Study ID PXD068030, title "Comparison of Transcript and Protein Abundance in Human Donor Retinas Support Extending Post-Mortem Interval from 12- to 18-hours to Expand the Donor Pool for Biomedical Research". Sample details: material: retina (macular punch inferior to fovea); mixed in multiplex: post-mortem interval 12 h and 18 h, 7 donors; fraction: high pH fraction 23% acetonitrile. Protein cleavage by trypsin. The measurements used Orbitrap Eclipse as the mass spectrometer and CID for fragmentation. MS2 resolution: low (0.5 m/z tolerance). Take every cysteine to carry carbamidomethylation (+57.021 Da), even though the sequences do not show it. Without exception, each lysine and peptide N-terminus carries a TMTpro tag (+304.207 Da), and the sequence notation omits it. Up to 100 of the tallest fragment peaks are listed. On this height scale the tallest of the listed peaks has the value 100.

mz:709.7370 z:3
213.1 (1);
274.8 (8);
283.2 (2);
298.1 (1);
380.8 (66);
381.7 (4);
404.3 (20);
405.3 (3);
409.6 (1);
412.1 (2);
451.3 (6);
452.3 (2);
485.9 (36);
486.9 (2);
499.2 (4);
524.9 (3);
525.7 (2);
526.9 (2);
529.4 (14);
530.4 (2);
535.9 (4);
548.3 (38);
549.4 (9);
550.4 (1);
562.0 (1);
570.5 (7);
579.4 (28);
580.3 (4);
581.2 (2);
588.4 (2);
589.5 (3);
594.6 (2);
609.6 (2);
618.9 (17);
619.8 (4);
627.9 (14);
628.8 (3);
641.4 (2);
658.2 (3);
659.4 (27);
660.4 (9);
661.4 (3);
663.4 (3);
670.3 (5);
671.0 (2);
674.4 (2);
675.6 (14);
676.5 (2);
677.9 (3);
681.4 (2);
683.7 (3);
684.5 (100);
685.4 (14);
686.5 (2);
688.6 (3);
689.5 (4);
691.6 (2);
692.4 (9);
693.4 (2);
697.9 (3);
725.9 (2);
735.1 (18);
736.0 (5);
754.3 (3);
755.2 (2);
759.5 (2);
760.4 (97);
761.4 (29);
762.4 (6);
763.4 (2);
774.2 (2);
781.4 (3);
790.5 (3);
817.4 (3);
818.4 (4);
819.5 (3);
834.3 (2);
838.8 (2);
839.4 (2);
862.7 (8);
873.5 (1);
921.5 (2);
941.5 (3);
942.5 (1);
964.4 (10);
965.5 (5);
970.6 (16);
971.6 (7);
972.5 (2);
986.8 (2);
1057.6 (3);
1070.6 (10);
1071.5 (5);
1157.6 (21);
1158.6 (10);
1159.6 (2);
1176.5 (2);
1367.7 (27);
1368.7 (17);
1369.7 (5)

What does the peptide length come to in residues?
Peptide length = 15 residues.

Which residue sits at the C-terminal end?
That is lysine (K).

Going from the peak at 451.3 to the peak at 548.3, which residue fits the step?
The observed gap, 97.0, agrees with the residue mass of proline (P), 97.1.

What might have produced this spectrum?
VPSAPGQESPIPDPK (confidence 0.99)

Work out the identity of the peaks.
451.3,y1
548.3,y2
274.8,y2++
663.4,y3
760.4,y4
380.8,y4++
970.6,y6
485.9,y6++
1057.6,y7
529.4,y7++
735.1,y11++
862.7,y14++
404.3,b1
588.4,b3
659.4,b4
941.5,b7
1070.6,b8
535.9,b8++
1157.6,b9
579.4,b9++
627.9,b10++
1367.7,b11
684.5,b11++
790.5,b13++
641.4,b4-H2O
618.9,b10-H2O++
675.6,b11-H2O++
781.4,b13-H2O++
405.3,b1 iso1
452.3,y1 iso1
549.4,y2 iso1
660.4,b4 iso1
761.4,y4 iso1
942.5,b7 iso1
971.6,y6 iso1
1071.5,b8 iso1
1158.6,b9 iso1
1368.7,b11 iso1

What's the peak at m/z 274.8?
That's y2++ at m/z 274.8, in other words the last 2 residues (PK), charge 2+.

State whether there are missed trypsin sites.
There are none.

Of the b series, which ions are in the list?
b1, b3, b4, b7, b8, b9, b10, b11 and b13.

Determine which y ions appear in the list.
y1, y2, y3, y4, y6, y7, y11 and y14.